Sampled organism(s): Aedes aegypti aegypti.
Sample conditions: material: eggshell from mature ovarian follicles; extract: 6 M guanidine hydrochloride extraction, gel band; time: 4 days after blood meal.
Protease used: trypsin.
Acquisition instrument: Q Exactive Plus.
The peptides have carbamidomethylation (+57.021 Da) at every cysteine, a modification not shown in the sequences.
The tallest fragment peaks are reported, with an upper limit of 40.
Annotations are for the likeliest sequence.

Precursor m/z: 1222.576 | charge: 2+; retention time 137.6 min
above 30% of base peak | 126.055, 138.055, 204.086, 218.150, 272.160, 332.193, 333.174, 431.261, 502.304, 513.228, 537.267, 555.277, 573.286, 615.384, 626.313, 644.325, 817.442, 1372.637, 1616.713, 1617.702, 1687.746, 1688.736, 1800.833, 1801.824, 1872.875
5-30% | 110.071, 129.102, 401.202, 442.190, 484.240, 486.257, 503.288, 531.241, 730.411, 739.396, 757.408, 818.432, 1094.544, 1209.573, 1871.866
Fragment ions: 218.150 = y2 +AK, 332.193 = y3 +N, 431.261 = y4 +V, 502.304 = y5 +A, 615.384 = y6 +L, 730.411 = y7 +D, 817.442 = y8 +S, 1094.544 = y10 +NY, 1209.573 = y11 +D, 1372.637 = y12 +Y, 1616.713 = y14 +DE, 1687.746 = y15 +A, 1800.833 = y16 +L, 1871.866 = y17 +A, 272.160 = b3 +SAI, 401.202 = b4 +E, 573.286 = b6 +TA, 644.325 = b7 +A, 757.408 = b8 +L, 129.102 = y1-H2O, 484.240 = b5-H2O, 555.277 = b6-H2O, 626.313 = b7-H2O, 739.396 = b8-H2O, 1688.736 = y15 13C, 1801.824 = y16 13C, 1872.875 = y17 13C
Best match: SAIETAALADEYDNYSDLAVNAK (almost certain)
PTMs: none | Formula: C105H162N26O41 | Cleavages seen: 16 of 22 | Residues whose order the peaks leave open: S1-I3, T5-A6, D10-E11, N14-Y15, A22-K23